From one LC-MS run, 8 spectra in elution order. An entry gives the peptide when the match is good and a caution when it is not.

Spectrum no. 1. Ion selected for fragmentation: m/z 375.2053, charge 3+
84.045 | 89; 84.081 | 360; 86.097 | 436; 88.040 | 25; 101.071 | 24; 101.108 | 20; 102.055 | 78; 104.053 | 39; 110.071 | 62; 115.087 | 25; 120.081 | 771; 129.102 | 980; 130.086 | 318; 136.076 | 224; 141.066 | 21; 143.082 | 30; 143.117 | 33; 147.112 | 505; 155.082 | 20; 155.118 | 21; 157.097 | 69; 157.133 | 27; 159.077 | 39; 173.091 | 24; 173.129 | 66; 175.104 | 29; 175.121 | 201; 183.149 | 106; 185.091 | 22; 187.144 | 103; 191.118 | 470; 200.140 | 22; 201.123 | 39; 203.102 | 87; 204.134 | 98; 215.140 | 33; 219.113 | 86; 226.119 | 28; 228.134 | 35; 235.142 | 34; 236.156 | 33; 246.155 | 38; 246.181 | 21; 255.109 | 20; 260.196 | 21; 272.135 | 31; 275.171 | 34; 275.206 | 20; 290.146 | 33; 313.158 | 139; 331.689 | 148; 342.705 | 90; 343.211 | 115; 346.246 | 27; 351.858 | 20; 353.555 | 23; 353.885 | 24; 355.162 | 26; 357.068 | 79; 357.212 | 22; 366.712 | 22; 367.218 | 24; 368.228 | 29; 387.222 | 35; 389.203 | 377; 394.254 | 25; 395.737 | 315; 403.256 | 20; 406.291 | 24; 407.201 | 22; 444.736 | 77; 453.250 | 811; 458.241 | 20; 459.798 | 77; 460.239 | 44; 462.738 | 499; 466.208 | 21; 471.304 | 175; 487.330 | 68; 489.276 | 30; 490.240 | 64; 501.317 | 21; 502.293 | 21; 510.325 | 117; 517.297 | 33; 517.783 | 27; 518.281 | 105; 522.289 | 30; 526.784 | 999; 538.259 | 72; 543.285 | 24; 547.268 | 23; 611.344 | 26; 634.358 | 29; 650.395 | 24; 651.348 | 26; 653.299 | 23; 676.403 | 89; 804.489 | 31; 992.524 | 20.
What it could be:
  AFDRYPARK (0.99)
Mods: none; Monoisotopic mass: 1122.5934 Da; Bond coverage: 6 of 8; Neutral mass: 1122.594 Da
Marked peaks: {"526.78": "y8 2+", "129.10": "y1-H2O", "453.25": "y7 2+", "120.08": "immonium F", "147.11": "y1", "191.12": "a2", "84.08": "immonium K-NH3", "130.09": "y1-NH3", "395.74": "y6 2+", "136.08": "immonium Y", "471.30": "y4", "219.11": "b2", "444.74": "y7-NH3 2+", "490.24": "b4", "387.22": "y6-NH3 2+", "236.16": "y4 2+", "272.14": "int(DR)", "634.36": "y5", "517.78": "y8-H2O 2+", "88.04": "immonium D", "653.30": "b5", "101.11": "immonium K"}

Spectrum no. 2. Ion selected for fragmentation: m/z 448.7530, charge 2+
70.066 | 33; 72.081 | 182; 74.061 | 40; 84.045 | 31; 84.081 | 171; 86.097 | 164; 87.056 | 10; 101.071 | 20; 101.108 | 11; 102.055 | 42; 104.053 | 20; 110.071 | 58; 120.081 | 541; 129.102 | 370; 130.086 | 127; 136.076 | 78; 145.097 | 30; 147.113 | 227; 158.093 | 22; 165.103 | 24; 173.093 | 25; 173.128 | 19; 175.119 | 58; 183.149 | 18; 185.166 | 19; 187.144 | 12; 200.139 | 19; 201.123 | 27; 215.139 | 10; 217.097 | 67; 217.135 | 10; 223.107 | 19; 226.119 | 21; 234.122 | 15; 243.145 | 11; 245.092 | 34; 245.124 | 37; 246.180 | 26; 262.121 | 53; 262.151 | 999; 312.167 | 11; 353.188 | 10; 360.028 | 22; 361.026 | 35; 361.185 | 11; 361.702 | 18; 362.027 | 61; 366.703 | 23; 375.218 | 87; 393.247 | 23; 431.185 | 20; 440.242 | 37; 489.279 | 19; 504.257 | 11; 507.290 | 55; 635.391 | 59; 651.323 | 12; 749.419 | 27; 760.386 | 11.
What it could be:
  FNKNFVK (0.99)
Mods: none; Monoisotopic mass: 895.4916 Da; Bond coverage: 6 of 6; Neutral mass: 895.491 Da
Marked peaks: {"120.08": "immonium F", "129.10": "y1-H2O", "147.11": "y1", "72.08": "immonium V", "84.08": "immonium K-NH3", "130.09": "y1-NH3", "375.22": "y6 2+", "635.39": "y5", "507.29": "y4", "262.12": "b2", "440.24": "precursor-NH3 2+", "245.09": "b2-NH3", "749.42": "y6", "246.18": "y2", "393.25": "y3", "366.70": "y6-NH3 2+", "489.28": "y4-H2O", "234.12": "a2", "651.32": "b5", "361.19": "int(NFV)", "101.11": "immonium K", "504.26": "b4", "87.06": "immonium N"}

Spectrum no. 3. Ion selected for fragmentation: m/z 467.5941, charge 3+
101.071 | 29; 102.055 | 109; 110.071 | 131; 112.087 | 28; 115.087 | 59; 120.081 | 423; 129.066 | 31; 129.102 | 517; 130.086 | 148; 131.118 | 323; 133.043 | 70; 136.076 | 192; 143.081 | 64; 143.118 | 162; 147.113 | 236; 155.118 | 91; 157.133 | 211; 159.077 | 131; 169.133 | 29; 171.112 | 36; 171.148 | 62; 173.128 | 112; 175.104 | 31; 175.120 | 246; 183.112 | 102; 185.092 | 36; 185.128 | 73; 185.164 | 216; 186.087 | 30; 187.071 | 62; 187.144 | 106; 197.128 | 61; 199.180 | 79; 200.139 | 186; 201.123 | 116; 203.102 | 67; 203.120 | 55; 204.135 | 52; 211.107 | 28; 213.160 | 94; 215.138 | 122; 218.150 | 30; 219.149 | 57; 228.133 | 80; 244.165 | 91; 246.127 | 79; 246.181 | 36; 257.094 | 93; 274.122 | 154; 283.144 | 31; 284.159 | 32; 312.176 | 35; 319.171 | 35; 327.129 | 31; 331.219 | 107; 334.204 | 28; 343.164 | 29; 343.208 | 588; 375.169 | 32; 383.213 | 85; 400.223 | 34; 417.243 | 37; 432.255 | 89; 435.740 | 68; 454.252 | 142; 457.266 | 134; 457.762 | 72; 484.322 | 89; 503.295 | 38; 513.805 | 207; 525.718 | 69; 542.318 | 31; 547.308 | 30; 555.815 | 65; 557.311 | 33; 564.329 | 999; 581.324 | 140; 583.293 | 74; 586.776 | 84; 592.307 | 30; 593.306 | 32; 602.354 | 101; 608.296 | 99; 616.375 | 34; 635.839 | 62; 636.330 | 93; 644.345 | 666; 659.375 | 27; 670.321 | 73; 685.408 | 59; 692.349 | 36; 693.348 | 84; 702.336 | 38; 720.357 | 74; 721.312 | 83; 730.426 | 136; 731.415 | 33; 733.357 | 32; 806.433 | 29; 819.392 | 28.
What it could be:
  LC(+57.02)TLLDKPERR (0.50)
  IC(+57.02)TLLDKPERR (0.50)
Neutral mass: 1399.760 Da
Marked peaks, taking the likeliest candidate: {"564.33": "y9 2+", "644.35": "y10 2+", "343.21": "y5 2+", "175.12": "y1", "513.81": "y8 2+", "274.12": "b2", "457.27": "y7 2+", "102.06": "immonium E", "331.22": "y2", "246.13": "a2", "133.04": "immonium C(cam)", "555.82": "y9-NH3 2+", "685.41": "y5", "557.31": "y4", "375.17": "b3", "334.20": "y5-H2O 2+", "112.09": "immonium R-NH3"}

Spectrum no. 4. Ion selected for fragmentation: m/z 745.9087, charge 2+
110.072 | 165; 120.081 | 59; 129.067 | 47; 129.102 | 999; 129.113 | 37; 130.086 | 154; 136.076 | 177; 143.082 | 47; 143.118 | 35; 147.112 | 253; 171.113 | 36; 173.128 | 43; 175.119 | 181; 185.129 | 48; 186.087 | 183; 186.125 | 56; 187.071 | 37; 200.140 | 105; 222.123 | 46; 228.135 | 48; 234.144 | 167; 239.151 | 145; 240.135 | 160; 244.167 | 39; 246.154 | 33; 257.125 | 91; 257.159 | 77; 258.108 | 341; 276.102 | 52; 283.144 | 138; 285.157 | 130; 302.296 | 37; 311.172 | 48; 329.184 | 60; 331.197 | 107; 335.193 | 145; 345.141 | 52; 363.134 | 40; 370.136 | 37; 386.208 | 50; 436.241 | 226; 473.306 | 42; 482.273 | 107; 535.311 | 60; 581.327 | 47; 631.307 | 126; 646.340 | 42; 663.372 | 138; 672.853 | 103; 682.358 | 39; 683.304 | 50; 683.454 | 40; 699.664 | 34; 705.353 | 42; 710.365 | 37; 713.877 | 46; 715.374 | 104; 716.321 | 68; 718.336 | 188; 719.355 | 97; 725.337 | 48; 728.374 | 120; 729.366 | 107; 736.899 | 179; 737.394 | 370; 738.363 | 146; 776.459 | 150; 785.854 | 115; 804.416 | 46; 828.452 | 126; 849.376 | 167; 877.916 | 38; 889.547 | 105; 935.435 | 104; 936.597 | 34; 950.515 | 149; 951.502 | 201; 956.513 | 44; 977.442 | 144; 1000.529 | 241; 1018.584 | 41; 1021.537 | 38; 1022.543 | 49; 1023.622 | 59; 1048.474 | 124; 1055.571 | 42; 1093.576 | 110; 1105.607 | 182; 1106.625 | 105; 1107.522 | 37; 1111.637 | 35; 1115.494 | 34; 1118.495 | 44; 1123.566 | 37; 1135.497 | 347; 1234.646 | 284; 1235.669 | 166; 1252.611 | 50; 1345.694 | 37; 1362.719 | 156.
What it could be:
  KQESEILQVTTSK (0.99)
Mods: none; Monoisotopic mass: 1489.7988 Da; Bond coverage: 12 of 12; Neutral mass: 1489.803 Da
Marked peaks: {"129.10": "y1-H2O", "737.39": "precursor-NH3 2+", "1234.65": "y11", "147.11": "y1", "436.24": "y4", "1105.61": "y10", "736.90": "precursor-H2O 2+", "234.14": "y2", "240.14": "b2-NH3", "1362.72": "y12", "130.09": "y1-NH3", "776.46": "y7", "335.19": "y3", "239.15": "b2-H2O", "663.37": "y6", "828.45": "b7", "889.55": "y8", "715.37": "b6", "672.85": "b12 2+", "257.16": "b2", "329.18": "int(QVT)", "535.31": "y5", "345.14": "int(QES)", "386.21": "b3", "311.17": "int(QVT-H2O)", "956.51": "b8", "646.34": "y6-NH3", "1055.57": "b9", "1018.58": "y9", "1345.69": "y12-NH3"}

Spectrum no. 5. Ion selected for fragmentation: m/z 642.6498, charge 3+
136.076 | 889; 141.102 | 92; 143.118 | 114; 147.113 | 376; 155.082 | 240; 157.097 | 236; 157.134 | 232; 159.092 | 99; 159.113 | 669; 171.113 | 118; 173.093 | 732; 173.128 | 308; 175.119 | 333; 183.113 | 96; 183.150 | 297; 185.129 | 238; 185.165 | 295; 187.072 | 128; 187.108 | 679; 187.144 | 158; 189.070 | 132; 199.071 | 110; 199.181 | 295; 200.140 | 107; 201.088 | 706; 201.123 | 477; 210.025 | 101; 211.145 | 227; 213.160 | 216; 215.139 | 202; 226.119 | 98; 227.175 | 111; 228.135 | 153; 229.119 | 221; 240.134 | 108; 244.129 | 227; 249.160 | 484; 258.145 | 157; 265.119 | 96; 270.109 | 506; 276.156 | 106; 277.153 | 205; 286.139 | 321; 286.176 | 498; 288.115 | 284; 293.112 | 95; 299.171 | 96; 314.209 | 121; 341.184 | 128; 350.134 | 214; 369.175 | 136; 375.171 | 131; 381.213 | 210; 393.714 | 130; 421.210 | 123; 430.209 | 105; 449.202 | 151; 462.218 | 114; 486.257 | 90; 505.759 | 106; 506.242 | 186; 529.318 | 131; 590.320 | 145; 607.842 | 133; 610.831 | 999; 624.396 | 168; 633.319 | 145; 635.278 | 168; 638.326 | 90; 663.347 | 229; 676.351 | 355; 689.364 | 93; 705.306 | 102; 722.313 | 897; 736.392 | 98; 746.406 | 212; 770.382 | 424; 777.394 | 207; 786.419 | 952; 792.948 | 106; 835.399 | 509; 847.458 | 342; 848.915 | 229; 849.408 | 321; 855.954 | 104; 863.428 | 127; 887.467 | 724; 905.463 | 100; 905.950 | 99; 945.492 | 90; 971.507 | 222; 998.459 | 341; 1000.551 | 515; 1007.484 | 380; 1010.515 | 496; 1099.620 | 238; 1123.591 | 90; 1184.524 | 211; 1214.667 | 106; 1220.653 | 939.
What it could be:
  AESVGMMPIYTGVKGEEK (0.99)
Mods: none; Monoisotopic mass: 1924.9274 Da; Bond coverage: 13 of 17; Neutral mass: 1924.928 Da
Marked peaks: {"610.83": "y11 2+", "1220.65": "y11", "136.08": "immonium Y", "173.09": "a2", "201.09": "b2", "270.11": "b3-H2O", "1010.52": "y9", "770.38": "y14 2+", "147.11": "y1", "676.35": "y12 2+", "847.46": "y8", "288.12": "b3", "244.13": "int(SVG)", "746.41": "y7", "258.15": "y2-H2O", "590.32": "y5", "369.18": "b4-H2O", "375.17": "int(SVGM)", "863.43": "y16 2+", "421.21": "int(YTGV)", "462.22": "y4", "505.76": "y9 2+", "276.16": "y2", "226.12": "int(SVG-H2O)", "1123.59": "y10"}
Further peaks fit a co-eluting peptide: VGEYISEAMER (2+), giving b2 157.10, y1 175.12, b3 286.14, b4 449.20, y4 506.24, y5 635.28, y6 722.31, y7 835.40, y8 998.46, y10 1184.52

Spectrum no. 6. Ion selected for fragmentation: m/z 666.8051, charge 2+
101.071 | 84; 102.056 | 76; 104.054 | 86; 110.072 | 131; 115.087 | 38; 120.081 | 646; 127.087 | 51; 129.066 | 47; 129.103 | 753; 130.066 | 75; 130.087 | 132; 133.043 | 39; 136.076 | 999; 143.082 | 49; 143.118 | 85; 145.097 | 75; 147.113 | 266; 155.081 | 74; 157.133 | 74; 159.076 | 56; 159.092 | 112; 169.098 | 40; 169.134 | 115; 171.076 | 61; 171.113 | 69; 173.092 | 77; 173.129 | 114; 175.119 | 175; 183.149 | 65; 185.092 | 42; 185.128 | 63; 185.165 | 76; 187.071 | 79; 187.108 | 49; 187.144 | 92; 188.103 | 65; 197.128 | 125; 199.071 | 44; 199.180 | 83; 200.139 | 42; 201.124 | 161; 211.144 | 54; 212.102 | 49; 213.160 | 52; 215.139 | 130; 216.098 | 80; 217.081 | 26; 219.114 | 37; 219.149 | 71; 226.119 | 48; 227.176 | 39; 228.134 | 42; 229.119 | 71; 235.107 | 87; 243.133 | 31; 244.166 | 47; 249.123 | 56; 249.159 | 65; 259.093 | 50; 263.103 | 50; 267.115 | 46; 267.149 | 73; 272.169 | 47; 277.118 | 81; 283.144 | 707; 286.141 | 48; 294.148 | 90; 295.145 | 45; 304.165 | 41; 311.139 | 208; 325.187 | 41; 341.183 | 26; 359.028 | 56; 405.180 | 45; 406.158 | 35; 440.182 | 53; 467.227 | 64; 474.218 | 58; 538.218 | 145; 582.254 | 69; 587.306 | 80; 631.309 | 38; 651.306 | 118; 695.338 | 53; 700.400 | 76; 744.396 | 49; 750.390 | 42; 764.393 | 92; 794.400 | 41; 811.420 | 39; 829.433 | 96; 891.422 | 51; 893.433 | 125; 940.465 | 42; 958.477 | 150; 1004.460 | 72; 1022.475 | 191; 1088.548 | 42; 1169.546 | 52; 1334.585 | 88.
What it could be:
  YFEELIDEM(+15.99)K (0.99)
Mods: oxidation on M9; Monoisotopic mass: 1331.5955 Da; Bond coverage: 8 of 9; Neutral mass: 1331.596 Da
Marked peaks: {"136.08": "immonium Y", "129.10": "y1-H2O", "283.14": "a2", "120.08": "immonium F", "147.11": "y1", "311.14": "b2", "1022.48": "y8", "201.12": "int(ID-CO)", "958.48": "y8-CH4SO", "538.22": "y4", "130.09": "y1-NH3", "215.14": "int(EL-CO)", "893.43": "y7", "651.31": "y5", "829.43": "y7-CH4SO", "764.39": "y6", "294.15": "y2", "104.05": "immonium M", "199.18": "int(LI-CO)", "277.12": "y2-NH3", "587.31": "y5-CH4SO", "102.06": "immonium E", "1004.46": "y8-H2O", "229.12": "int(ID)", "474.22": "y4-CH4SO", "440.18": "b3", "1169.55": "y9", "259.09": "int(EE)", "405.18": "y3-H2O", "227.18": "int(LI)", "243.13": "int(EL)"}

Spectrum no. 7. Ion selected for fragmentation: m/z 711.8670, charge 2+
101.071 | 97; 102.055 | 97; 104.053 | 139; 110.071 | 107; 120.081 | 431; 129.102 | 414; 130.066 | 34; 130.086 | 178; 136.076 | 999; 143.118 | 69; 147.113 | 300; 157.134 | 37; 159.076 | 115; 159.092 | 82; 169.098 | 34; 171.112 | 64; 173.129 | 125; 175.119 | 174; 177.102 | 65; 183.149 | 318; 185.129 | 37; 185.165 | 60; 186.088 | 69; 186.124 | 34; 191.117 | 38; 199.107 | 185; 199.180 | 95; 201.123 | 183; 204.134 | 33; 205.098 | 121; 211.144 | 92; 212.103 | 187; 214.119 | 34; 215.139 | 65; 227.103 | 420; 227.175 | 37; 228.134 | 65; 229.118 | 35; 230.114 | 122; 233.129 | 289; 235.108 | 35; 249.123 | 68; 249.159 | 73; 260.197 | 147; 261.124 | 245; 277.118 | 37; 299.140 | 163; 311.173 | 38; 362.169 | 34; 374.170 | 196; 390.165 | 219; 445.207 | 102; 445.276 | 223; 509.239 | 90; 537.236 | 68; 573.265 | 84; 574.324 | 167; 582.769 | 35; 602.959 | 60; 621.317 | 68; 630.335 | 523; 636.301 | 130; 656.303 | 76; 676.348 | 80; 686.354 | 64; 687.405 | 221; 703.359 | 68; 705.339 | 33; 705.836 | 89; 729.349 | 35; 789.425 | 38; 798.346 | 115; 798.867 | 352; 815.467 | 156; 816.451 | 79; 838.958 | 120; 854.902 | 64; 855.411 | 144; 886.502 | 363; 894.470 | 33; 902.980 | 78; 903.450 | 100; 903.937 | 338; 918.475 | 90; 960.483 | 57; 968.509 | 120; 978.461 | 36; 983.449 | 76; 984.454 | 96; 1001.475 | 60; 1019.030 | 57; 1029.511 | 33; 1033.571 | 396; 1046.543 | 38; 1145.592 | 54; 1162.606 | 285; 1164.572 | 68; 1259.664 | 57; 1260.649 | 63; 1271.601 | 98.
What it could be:
  YPEFAQLEGQLK (0.99)
Mods: none; Monoisotopic mass: 1421.7191 Da; Bond coverage: 10 of 11; Neutral mass: 1421.719 Da
Marked peaks: {"136.08": "immonium Y", "630.34": "y11 2+", "120.08": "immonium F", "227.10": "int(PE)", "129.10": "y1-H2O", "1033.57": "y9", "886.50": "y8", "147.11": "y1", "233.13": "a2", "1162.61": "y10", "261.12": "b2", "445.28": "y4", "687.41": "y6", "390.17": "b3", "374.17": "int(PEF)", "199.11": "int(PE-CO)", "130.09": "y1-NH3", "574.32": "y5", "815.47": "y7", "260.20": "y2", "445.21": "int(PEFA)", "102.06": "immonium E", "101.07": "immonium Q", "509.24": "a4", "573.27": "int(PEFAQ)", "186.09": "int(GQ)", "703.36": "precursor-NH3 2+", "537.24": "b4", "249.12": "int(EF-CO)", "686.35": "int(PEFAQL)", "1259.66": "y11", "1145.59": "y10-NH3", "277.12": "int(EF)", "978.46": "b8", "362.17": "a3"}

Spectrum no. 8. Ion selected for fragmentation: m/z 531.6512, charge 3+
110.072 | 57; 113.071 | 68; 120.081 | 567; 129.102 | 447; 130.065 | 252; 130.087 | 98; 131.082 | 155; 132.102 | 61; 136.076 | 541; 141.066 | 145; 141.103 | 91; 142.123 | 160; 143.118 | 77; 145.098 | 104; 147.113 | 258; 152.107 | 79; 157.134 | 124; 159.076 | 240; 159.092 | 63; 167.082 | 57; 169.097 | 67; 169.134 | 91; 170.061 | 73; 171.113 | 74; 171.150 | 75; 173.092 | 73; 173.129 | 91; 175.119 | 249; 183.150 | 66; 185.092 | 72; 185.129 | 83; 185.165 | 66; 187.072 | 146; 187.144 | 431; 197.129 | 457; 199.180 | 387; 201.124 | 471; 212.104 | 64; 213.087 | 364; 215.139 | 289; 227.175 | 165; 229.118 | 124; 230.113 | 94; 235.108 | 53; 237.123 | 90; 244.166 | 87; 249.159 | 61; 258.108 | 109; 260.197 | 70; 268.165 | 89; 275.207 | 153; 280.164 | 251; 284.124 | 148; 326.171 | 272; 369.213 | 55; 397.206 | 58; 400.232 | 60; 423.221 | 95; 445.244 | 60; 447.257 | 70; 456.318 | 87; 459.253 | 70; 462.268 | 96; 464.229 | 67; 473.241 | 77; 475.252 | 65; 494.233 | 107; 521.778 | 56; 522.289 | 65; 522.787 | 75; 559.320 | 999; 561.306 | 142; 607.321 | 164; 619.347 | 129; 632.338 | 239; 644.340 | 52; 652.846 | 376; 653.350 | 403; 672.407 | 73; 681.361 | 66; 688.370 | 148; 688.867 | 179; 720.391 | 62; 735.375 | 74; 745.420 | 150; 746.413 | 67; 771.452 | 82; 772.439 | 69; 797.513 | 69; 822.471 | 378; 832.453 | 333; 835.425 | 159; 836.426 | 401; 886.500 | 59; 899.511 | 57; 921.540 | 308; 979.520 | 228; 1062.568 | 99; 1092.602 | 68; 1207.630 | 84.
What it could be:
  KGITPPIDVLPSLSR (0.99)
Mods: none; Monoisotopic mass: 1591.9297 Da; Bond coverage: 7 of 14; Neutral mass: 1591.932 Da
Marked peaks: {"559.32": "y5", "822.47": "b8", "921.54": "b9", "280.16": "y5 2+", "175.12": "y1", "462.27": "y4", "141.10": "b3-H2O 2+", "672.41": "y6", "169.10": "b2-NH3", "249.16": "b5 2+", "445.24": "y4-NH3", "886.50": "y8"}

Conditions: The digest was prepared with trypsin.